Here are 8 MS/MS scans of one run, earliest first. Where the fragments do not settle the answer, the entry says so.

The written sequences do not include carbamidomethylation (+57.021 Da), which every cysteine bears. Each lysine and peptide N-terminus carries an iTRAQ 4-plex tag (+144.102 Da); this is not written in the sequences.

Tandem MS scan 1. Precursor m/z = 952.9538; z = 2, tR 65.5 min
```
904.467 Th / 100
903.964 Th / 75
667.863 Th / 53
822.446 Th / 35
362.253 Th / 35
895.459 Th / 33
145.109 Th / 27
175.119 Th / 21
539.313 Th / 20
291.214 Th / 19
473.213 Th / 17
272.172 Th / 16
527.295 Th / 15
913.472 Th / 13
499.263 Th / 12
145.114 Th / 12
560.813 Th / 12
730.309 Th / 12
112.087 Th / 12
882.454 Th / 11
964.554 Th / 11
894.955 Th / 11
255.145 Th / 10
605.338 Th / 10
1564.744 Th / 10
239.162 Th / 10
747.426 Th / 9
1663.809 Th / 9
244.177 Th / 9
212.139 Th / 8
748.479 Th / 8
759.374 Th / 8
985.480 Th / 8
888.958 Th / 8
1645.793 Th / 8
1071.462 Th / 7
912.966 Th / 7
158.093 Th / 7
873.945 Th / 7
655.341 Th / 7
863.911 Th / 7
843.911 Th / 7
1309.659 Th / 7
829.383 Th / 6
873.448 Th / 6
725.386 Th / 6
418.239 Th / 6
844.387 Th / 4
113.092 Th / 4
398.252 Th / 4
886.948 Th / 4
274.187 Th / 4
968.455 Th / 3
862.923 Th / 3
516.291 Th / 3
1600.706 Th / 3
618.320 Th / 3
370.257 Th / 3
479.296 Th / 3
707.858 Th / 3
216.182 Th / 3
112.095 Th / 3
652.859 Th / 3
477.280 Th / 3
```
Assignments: 175.119 [y1] | 272.172 [y2] | 527.295 [y5] | 822.446 [y8] | 539.313 [y10^2] | 667.863 [y13^2] | 158.093 [y1-NH3] | 255.145 [y2-NH3] | 473.213 [b4-H3PO4] | 730.309 [b7-H3PO4] | 829.383 [b8-H3PO4] | 985.480 [b9-H3PO4] | 903.964 [p-H3PO4^2] | 112.087 [imm R-NH3] | 145.109 [intact tag] | 904.467 [p-H3PO4^2+i]
Rank 1: SGS(ph)DAGEVRPPTPASPR, 50%; S(ph)GSDAGEVRPPTPASPR, 45%
The doubt is over which residue is modified.
Protein: Signal-induced proliferation-associated protein 1 (Sipa1, P46062) | Residues: 51-67

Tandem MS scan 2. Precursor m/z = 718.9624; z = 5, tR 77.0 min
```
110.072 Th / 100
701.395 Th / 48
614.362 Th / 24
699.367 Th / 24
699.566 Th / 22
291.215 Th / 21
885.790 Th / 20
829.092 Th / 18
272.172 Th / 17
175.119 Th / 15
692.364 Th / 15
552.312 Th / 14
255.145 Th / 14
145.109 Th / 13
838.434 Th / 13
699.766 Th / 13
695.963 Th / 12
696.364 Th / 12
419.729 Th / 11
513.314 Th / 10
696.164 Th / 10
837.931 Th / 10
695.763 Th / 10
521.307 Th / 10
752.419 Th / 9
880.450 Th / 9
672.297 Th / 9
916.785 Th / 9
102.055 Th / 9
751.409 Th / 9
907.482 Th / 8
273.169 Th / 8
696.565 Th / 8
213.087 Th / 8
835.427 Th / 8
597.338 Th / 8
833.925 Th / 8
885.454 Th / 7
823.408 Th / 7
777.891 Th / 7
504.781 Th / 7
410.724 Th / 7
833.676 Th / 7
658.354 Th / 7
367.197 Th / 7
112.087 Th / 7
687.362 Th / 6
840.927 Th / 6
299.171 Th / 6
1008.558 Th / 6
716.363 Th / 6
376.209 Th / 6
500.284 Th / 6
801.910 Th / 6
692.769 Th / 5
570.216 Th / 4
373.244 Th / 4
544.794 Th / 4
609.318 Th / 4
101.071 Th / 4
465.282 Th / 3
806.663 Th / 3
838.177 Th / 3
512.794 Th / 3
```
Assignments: 175.119 [y1] | 272.172 [y2] | 513.314 [y4] | 614.362 [y5] | 701.395 [y6] | 419.729 [y7^2] | 1008.558 [y9] | 504.781 [y9^2] | 273.169 [b1] | 373.244 [b4^2] | 823.408 [b19^3] | 255.145 [y2-NH3] | 597.338 [y5-NH3] | 299.171 [y5-NH3^2] | 410.724 [y7-H2O^2] | 907.482 [b14-H3PO4^2] | 699.367 [p-H3PO4^5] | 213.087 [int PD] | 101.071 [imm Q] | 102.055 [imm E] | 110.072 [imm H] | 112.087 [imm R-NH3] | 145.109 [intact tag] | 699.566 [p-H3PO4^5+i] | 699.766 [p-H3PO4^5+2i]
Rank 1: QLSKPLS(ph)ERTNSSDSERSPDLGHSTQIPR, 20%; QLSKPLSERTNSS(ph)DSERSPDLGHSTQIPR, 15%; QLSKPLSERTNS(ph)SDSERSPDLGHSTQIPR, 15%; QLSKPLSERTNSSDSERS(ph)PDLGHSTQIPR, 15%
The doubt is over which residue is modified.

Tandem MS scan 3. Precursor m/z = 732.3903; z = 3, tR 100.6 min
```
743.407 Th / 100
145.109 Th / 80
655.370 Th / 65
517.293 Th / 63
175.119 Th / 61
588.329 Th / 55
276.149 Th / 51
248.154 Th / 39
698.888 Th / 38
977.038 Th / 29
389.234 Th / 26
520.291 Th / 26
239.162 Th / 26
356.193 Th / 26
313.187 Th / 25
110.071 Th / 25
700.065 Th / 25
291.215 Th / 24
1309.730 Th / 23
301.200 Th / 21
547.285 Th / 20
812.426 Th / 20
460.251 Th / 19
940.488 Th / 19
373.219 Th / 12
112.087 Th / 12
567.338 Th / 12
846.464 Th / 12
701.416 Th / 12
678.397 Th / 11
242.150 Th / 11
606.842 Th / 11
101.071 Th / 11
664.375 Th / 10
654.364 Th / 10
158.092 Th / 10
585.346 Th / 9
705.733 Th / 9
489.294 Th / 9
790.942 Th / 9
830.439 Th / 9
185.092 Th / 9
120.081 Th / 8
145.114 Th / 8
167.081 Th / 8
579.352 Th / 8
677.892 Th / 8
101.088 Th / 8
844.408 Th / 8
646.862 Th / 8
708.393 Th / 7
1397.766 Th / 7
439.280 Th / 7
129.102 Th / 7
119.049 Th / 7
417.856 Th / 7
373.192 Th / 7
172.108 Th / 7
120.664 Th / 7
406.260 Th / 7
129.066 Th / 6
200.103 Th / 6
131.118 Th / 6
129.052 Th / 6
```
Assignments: 175.119 [y1] | 373.219 [y3] | 460.251 [y4] | 547.285 [y5] | 743.407 [y7] | 276.149 [b1] | 389.234 [b2] | 517.293 [b3] | 588.329 [b4] | 701.416 [b5] | 579.352 [b8^2] | 158.092 [y1-NH3] | 356.193 [y3-NH3] | 812.426 [y8-H3PO4] | 940.488 [y9-H3PO4] | 606.842 [y10-H3PO4^2] | 1309.730 [y11-H3PO4] | 655.370 [y11-H3PO4^2] | 698.888 [y12-H3PO4^2] | 790.942 [y14-H3PO4^2] | 677.892 [b10-H3PO4^2] | 248.154 [a1] | 489.294 [a3] | 167.081 [int SP-H2O] | 172.108 [int QA-CO] | 185.092 [int SP] | 200.103 [int QA] | 242.150 [int LQ] | 313.187 [int LQA] | 585.346 [int SPKQ] | 101.071 [imm Q] | 112.087 [imm R-NH3] | 145.109 [intact tag] | 678.397 [b10-H3PO4^2+i]
Rank 1: MLQALSPKQS(ph)PVSSPTR, 99%
PTMs: phosphorylation on S10 | Molecular formula: C86[13C]6H160N25[15N]2O30PS | Protein: Choline-phosphate cytidylyltransferase B (Pcyt1b, Q811Q9) | Residues: 310-326

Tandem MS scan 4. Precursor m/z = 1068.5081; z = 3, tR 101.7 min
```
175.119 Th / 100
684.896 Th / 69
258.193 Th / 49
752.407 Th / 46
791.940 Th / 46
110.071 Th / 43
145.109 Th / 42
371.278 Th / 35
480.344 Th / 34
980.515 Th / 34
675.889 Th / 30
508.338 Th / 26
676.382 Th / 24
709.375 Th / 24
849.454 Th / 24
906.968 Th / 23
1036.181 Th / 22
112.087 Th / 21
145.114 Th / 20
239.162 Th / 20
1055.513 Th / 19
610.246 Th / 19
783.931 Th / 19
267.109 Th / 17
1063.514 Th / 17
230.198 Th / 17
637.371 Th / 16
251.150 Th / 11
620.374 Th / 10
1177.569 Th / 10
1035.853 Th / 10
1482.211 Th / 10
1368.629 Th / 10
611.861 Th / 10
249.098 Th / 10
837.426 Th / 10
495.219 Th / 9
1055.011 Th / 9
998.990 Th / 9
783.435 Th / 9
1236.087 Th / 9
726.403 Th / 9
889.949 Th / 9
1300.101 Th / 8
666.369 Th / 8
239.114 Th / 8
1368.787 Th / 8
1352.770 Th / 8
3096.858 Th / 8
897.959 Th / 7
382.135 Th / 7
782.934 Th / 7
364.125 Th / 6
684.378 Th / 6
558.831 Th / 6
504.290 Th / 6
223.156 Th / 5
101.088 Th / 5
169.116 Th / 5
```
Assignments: 175.119 [y1] | 726.403 [y6] | 620.374 [y9^2] | 1368.787 [y10] | 684.896 [y10^2] | 791.940 [y12^2] | 849.454 [y13^2] | 906.968 [y14^2] | 258.193 [b1] | 371.278 [b2] | 508.338 [b3] | 637.371 [b4] | 752.407 [b5] | 980.515 [b7] | 709.375 [y6-NH3] | 837.426 [y7-NH3] | 611.861 [y9-NH3^2] | 675.889 [y10-H2O^2] | 676.382 [y10-NH3^2] | 782.934 [y12-H2O^2] | 783.435 [y12-NH3^2] | 897.959 [y14-H2O^2] | 998.990 [y16-H3PO4^2] | 1063.514 [y17-H3PO4^2] | 1177.569 [y19-H3PO4^2] | 230.198 [a1] | 480.344 [a3] | 1035.853 [p-H3PO4^3] | 223.156 [int LH-CO] | 239.114 [int HE-CO] | 249.098 [int HE-H2O] | 251.150 [int LH] | 267.109 [int HE] | 364.125 [int HED-H2O] | 382.135 [int HED] | 495.219 [int LHED] | 110.071 [imm H] | 112.087 [imm R-NH3] | 145.109 [intact tag] | 1036.181 [p-H3PO4^3+i]
Rank 1: LLHEDLDES(ph)DDDVDEKLQPSPNRR, 99%
PTMs: phosphorylation on S9 | Molecular formula: C125[13C]6H212N37[15N]2O52P | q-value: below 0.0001 | Protein: Arf-GAP with SH3 domain, ANK repeat and PH domain-containing protein 2 (Asap2, Q7SIG6) | Residues: 696-719

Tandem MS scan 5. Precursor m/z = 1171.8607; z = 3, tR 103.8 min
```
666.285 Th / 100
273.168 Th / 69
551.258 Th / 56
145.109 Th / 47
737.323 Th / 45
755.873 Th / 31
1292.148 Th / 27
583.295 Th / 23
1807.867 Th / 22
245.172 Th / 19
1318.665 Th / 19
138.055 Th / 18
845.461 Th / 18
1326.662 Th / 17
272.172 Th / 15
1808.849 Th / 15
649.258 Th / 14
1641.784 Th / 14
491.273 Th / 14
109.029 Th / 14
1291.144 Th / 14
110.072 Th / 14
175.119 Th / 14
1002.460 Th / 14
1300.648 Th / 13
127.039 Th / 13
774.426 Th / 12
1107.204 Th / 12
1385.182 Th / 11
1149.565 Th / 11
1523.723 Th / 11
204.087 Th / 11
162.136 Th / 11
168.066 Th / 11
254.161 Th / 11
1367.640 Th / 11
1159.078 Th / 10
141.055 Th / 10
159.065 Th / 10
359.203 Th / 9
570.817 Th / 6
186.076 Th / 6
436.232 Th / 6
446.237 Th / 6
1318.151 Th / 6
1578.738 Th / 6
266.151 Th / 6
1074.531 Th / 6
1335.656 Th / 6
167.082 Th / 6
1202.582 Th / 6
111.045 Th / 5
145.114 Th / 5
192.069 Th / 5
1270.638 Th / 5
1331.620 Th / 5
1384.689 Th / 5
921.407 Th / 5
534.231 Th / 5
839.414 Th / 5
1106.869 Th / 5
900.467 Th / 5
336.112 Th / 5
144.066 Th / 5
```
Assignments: 175.119 [y1] | 272.172 [y2] | 359.203 [y3] | 446.237 [y4] | 583.295 [y5] | 900.467 [y8] | 1074.531 [y10] | 1202.582 [y11] | 1331.620 [y12] | 1641.784 [y15] | 273.168 [b1] | 436.232 [b2] | 551.258 [b3] | 666.285 [b4] | 737.323 [b5] | 921.407 [b7] | 254.161 [y2-H2O] | 1807.867 [y17-H3PO4] | 534.231 [b3-NH3] | 649.258 [b4-NH3] | 1002.460 [b8-H2O] | 755.873 [b13-H3PO4^2] | 245.172 [a1] | 110.072 [imm H] | 145.109 [intact tag]
Rank 1: QYDDAPSVPRGPT(ph)PS(ph)PVNEQSSAFVHSSPR, 98%
PTMs: phosphorylation on T13 and phosphorylation on S15 | Molecular formula: C142[13C]3H223N42[15N]O55P2 | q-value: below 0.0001 | Protein: Junctional cadherin 5-associated protein (Jcad, Q5DTX6) | Residues: 472-501

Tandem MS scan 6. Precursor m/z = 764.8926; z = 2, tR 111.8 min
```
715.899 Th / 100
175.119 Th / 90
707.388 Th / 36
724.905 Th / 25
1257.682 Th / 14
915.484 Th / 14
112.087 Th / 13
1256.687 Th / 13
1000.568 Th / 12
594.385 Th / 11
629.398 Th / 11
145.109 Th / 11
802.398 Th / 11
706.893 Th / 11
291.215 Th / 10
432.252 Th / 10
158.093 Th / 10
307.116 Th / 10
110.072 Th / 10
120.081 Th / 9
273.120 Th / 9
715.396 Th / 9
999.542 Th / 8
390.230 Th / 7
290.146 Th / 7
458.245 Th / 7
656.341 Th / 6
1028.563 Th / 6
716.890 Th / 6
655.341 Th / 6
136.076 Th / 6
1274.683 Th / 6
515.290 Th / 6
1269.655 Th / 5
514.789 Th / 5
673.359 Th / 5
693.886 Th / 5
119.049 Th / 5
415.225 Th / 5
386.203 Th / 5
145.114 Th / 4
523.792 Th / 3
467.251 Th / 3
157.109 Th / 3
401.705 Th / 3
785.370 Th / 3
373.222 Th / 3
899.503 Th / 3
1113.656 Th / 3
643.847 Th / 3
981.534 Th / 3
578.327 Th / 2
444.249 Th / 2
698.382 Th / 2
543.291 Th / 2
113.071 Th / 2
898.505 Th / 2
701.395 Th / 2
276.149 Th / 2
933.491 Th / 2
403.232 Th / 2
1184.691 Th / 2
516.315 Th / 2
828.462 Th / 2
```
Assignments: 175.119 [y1] | 290.146 [y2] | 403.232 [y3] | 516.315 [y4] | 629.398 [y5] | 276.149 [b1] | 432.252 [b2] | 157.109 [y1-H2O] | 158.093 [y1-NH3] | 273.120 [y2-NH3] | 386.203 [y3-NH3] | 898.505 [y8-H3PO4] | 999.542 [y9-H3PO4] | 578.327 [y10-H3PO4^2] | 415.225 [b2-NH3] | 515.290 [b3-H2O] | 673.359 [b5-H3PO4] | 802.398 [b6-H3PO4] | 401.705 [b6-H3PO4^2] | 915.484 [b7-H3PO4] | 458.245 [b7-H3PO4^2] | 1028.563 [b8-H3PO4] | 514.789 [b8-H3PO4^2] | 1256.687 [b10-H3PO4] | 715.899 [p-H3PO4^2] | 112.087 [imm R-NH3] | 145.109 [intact tag] | 899.503 [y8-H3PO4+i] | 1257.682 [b10-H3PO4+i]
Rank 1: MRTAS(ph)ELLLDR, 65%; MRT(ph)ASELLLDR, 20%
The doubt is over which residue is modified.

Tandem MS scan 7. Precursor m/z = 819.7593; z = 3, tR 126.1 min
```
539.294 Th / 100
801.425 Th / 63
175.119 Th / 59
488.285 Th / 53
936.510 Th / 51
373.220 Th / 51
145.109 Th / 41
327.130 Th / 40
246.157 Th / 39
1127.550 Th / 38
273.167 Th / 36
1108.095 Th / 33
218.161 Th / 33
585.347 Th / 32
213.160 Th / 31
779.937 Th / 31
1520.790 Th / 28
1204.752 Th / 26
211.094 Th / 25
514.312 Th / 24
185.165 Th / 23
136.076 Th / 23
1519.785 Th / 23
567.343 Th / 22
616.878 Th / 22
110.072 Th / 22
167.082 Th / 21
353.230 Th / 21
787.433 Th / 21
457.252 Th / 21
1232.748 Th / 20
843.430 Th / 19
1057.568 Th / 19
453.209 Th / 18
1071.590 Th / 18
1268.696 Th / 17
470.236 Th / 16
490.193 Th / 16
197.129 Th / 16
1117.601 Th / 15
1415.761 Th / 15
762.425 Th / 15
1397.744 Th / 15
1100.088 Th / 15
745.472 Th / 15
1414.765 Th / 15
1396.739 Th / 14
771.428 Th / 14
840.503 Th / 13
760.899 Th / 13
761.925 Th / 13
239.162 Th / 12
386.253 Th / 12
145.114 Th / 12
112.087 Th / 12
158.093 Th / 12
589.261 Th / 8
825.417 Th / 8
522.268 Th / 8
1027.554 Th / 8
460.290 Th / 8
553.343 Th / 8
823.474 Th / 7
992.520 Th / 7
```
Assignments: 175.119 [y1] | 373.220 [y3] | 246.157 [b1] | 488.285 [b3] | 840.503 [b6] | 567.343 [b9^2] | 1232.748 [b10] | 616.878 [b10^2] | 779.937 [b13^2] | 158.093 [y1-NH3] | 539.294 [y5-H3PO4] | 801.425 [y7-H3PO4] | 1127.550 [y10-H3PO4] | 1519.785 [y14-H3PO4] | 936.510 [y17-H3PO4^2] | 1057.568 [y19-H3PO4^2] | 823.474 [b6-NH3] | 771.428 [b13-NH3^2] | 218.161 [a1] | 460.290 [a3] | 1204.752 [a10] | 197.129 [int PV] | 327.130 [int PND] | 353.230 [int PVR] | 490.193 [int PNDY] | 589.261 [int PNDYV] | 112.087 [imm R-NH3] | 136.076 [imm Y] | 145.109 [intact tag] | 1520.790 [y14-H3PO4+i]
Rank 1: TLEPVRPPVVPNDYVPS(ph)PTR, 99%
PTMs: phosphorylation on S17 | Molecular formula: C105[13C]3H174N28[15N]O34P | Protein: Abl interactor 2 (Abi2, P62484) | Residues: 194-213

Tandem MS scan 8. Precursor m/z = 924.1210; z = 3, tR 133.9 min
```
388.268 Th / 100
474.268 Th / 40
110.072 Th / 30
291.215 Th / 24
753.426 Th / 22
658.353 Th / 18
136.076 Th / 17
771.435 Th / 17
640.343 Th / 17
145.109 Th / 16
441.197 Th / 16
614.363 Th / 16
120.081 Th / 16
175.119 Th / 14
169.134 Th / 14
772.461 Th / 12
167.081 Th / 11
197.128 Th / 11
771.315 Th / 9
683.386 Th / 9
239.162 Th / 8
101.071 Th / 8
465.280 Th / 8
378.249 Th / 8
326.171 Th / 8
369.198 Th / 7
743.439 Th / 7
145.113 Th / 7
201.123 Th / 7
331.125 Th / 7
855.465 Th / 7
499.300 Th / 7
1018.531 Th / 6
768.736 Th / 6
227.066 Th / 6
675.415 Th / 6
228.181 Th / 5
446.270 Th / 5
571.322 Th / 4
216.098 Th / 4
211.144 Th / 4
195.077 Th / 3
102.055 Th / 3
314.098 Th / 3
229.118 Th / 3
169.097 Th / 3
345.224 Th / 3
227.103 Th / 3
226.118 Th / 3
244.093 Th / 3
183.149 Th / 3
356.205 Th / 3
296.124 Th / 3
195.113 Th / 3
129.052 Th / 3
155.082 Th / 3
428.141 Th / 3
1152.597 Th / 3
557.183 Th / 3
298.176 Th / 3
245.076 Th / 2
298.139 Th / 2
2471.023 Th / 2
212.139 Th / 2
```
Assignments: 291.215 [y1] | 388.268 [y2] | 614.363 [y4] | 345.224 [b2] | 474.268 [b3] | 571.322 [b4] | 658.353 [b5] | 771.435 [b6] | 499.300 [y3-H2O] | 683.386 [y5-H3PO4] | 855.465 [y7-H3PO4] | 1018.531 [y8-H3PO4] | 640.343 [b5-H2O] | 753.426 [b6-H2O] | 446.270 [a3] | 743.439 [a6] | 169.134 [int PV-CO] | 183.149 [int LP-CO] | 197.128 [int PV] | 201.123 [int SL] | 211.144 [int LP] | 216.098 [int SQ] | 227.066 [int ED-H2O] | 227.103 [int EP] | 229.118 [int VE] | 244.093 [int QD] | 245.076 [int ED] | 298.176 [int PSL] | 326.171 [int PVE] | 331.125 [int DSQ] | 441.197 [int PVED] | 101.071 [imm Q] | 102.055 [imm E] | 136.076 [imm Y] | 145.109 [intact tag]
Rank 1: LSEPSLPVEDSQDLYTAS(ph)PEPK, 95%
PTMs: phosphorylation on S18 | Molecular formula: C113[13C]6H189N26[15N]2O45P | Protein: Claspin (Clspn, Q80YR7) | Residues: 806-827

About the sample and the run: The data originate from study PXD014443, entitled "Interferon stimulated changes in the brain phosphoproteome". In terms of species, the sample is from Mus musculus. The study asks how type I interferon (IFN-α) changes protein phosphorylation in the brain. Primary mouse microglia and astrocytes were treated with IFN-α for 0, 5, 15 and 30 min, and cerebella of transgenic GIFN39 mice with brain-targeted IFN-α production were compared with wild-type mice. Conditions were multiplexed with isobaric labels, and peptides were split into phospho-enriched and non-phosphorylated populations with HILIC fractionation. Conditions of this sample: material: primary astrocytes; extract: singly phosphorylated peptides; fraction: 2. Digestion enzyme: trypsin. What were the spectra measured on? Q Exactive.